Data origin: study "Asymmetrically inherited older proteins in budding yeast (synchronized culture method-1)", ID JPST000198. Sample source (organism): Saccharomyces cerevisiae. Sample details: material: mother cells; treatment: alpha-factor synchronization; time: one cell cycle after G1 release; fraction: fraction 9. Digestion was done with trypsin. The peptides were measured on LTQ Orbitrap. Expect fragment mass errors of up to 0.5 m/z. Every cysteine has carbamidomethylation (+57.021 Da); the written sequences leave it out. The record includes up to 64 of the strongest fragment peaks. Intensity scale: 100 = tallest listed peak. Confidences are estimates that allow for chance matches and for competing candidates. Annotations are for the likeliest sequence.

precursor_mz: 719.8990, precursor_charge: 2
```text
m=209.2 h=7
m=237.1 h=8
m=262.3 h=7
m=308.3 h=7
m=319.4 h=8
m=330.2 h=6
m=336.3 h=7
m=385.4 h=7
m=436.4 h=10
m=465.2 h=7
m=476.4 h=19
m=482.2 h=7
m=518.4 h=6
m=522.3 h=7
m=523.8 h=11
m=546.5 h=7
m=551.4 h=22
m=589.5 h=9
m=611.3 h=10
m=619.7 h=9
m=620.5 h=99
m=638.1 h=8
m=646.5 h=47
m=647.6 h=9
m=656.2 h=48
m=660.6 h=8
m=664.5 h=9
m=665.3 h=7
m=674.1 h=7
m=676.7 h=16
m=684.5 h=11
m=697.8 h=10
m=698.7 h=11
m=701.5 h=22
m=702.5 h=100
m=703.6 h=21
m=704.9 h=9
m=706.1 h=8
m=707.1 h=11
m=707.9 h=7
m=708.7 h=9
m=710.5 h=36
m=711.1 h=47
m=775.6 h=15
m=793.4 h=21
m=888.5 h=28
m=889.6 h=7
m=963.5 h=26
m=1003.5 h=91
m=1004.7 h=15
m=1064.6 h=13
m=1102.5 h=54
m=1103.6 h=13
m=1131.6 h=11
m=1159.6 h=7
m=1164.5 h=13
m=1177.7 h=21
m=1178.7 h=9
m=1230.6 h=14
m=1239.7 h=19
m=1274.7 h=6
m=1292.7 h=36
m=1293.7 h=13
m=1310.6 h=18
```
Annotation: 262.3 y2, 476.4 y4, 646.5 y6, 888.5 y8, 1003.5 y9, 1102.5 y10, 1239.7 y11, 620.5 y11^2, 1310.6 y12, 656.2 y12^2, 436.4 b4, 551.4 b5, 664.5 b6, 793.4 b7, 963.5 b9, 1064.6 b10, 1177.7 b11, 1292.7 b12, 611.3 y11-H2O^2, 319.4 b3-H2O, 1159.6 b11-H2O, 1274.7 b12-H2O, 589.5 y5 or b11^2, 775.6 y7 or b7-H2O, 711.1 precursor-H2O^2, 647.6 y6 M+1, 889.6 y8 M+1, 1004.7 y9 M+1, 1103.6 y10 M+1, 1178.7 b11 M+1
Candidate: KAHVDLEGLTLDK
Confidence: confident
Competing matches: none in contention
Modified residues: none
Theoretical neutral mass: 1437.7827 Da
Error: +0.5 ppm
Bond coverage: 11 of 12
From protein: Argininosuccinate synthase (ARG1, P22768)
Organism: Saccharomyces cerevisiae
Neutral mass: 1437.783 Da